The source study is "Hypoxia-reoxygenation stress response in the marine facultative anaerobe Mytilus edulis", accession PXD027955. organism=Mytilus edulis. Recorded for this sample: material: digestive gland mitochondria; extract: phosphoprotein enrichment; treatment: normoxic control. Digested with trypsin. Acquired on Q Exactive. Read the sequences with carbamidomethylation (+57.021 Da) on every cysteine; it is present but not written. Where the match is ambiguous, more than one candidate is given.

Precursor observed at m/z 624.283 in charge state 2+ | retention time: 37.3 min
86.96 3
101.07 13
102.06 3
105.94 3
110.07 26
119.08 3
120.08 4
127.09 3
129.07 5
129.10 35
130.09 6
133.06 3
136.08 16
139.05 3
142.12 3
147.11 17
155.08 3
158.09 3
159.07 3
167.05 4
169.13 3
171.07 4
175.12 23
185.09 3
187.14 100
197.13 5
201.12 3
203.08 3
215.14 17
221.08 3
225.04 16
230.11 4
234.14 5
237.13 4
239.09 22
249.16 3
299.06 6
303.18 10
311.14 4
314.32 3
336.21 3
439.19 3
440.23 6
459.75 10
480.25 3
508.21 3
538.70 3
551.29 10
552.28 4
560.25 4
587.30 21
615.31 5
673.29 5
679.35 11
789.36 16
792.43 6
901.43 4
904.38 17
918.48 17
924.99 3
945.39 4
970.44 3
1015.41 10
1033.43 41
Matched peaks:
y1: 175.12
y3: 303.18
y4: 440.23
y5: 587.30
y7: 789.36
y8: 904.38
y9: 1033.43
b2: 215.14
b8: 945.39
y1-17: 158.09
y9-18: 1015.41
y9-18^2+: 508.21
b2-18: 197.13
a2: 187.14
int(GA-28): 101.07
int(GA): 129.07
immonium E: 102.06
immonium H: 110.07
immonium F: 120.08
Putative peptide: TIEDSDFHGAR
Conf.: 99%
Modified residues: none
Molecular formula: C52H78N16O20
Monoisotopic mass: 1246.5578 Da
Matched intensity: 54%
Backbone bonds with an ion: 7 of 10
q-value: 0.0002
Measured neutral mass: 1246.551 Da
Order taken from the database: T1-I2, S5-D6, G9-A10